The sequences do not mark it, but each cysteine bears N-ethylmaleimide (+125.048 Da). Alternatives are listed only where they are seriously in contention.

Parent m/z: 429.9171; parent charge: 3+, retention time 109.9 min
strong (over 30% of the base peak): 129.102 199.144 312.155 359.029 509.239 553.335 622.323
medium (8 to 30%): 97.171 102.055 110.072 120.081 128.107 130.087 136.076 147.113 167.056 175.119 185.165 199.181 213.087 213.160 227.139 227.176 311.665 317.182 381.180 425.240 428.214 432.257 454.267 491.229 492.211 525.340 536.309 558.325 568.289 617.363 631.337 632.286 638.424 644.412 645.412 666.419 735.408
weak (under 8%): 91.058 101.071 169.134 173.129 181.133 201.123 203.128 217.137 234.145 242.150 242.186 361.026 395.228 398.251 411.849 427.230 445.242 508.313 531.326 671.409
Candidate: KLPDVLLQM(ox)SK
Confidence in the match: firm, 99%
Elemental formula: C57H102N14O17S
Calculated monoisotopic mass: 1286.7268 Da
Precursor error: +2.1 ppm
Intensity explained: 48%
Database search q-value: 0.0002
Source protein: LD36178p (gig, Q7K0T0)
Stretches of unproven order: K1-L2, P3-D4
Peaks accounted for: 147.113 y1; 234.145 y2; 381.180 y3; 509.239 y4; 622.323 y5; 311.665 y5^2; 735.408 y6; 242.186 b2; 454.267 b4; 553.335 b5; 666.419 b6; 129.102 y1-H2O; 130.087 y1-NH3; 317.182 y3-CH4SO; 445.242 y4-CH4SO; 491.229 y4-H2O; 492.211 y4-NH3; 558.325 y5-CH4SO; 671.409 y6-CH4SO; 536.309 b5-NH3; 525.340 a5; 638.424 a6; 312.155 internal PDV; 425.240 internal LPDV; 101.071 imm(Q)

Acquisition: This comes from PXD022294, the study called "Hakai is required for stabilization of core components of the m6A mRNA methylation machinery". In terms of species, the sample is from Drosophila melanogaster. Conditions of this sample: strain: S2R+; material: cells; genotype: control knockdown (lacZ dsRNA). The peptides result from digestion with trypsin. Tandem mass spectra were obtained on Q Exactive Plus by means of HCD fragmentation.